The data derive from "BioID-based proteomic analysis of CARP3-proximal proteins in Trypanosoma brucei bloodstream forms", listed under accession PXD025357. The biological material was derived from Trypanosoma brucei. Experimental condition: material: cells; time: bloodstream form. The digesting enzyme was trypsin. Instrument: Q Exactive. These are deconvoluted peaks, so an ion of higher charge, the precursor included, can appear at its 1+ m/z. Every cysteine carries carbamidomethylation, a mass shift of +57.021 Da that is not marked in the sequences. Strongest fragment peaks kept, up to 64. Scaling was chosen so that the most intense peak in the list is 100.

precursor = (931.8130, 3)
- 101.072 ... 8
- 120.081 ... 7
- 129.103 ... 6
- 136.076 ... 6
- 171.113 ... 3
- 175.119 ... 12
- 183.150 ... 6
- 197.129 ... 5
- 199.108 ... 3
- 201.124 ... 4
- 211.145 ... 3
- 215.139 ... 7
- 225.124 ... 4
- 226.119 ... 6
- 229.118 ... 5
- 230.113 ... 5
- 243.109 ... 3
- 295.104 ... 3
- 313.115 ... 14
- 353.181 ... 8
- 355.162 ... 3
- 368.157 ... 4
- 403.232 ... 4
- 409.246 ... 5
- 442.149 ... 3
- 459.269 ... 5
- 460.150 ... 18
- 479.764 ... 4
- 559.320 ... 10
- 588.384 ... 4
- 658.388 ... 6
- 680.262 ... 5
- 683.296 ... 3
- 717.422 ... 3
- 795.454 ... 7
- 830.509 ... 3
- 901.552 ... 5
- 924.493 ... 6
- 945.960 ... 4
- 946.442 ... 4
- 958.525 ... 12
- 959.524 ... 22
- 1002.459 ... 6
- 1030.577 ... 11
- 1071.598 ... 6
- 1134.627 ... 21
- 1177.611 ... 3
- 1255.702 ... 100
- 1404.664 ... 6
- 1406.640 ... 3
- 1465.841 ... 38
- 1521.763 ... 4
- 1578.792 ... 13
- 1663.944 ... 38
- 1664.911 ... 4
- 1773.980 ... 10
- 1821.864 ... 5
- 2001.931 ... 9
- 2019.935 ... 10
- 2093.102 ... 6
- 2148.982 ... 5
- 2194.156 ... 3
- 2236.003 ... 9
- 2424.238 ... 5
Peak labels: imm Q 101.072, internal-PT-CO 171.113, y1 175.119, internal-PL-CO 183.150, internal-PT 199.108, internal-PL 211.145, a2 215.139, b2-H2O 225.124, internal-QP 226.119, internal-TQ 230.113, internal-QN 243.109, b3-H2O 353.181, internal-PQE 355.162, internal-PTPL 409.246, y5 588.384, b6-H2O 683.296, y6 717.422, y7 830.509, y8 901.552, y9 1030.577, y11 1255.702, y13 1465.841, y15 1663.944, y16-H2O 1773.980, y19 2093.102, y20 2194.156
First choice: ELQNDTAETQPTPLPQEALETAIKR - good, 90%
Mods: none
Calculated mass: 2792.4192 Da
Mass error: -0.7 ppm
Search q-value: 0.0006
Protein's organism: Trypanosoma brucei
Measured neutral mass: 2792.417 Da
Order not shown by the fragments: E1-D5, A7-Q10, P11-T12, P13-L14, P15-Q16, T21-K24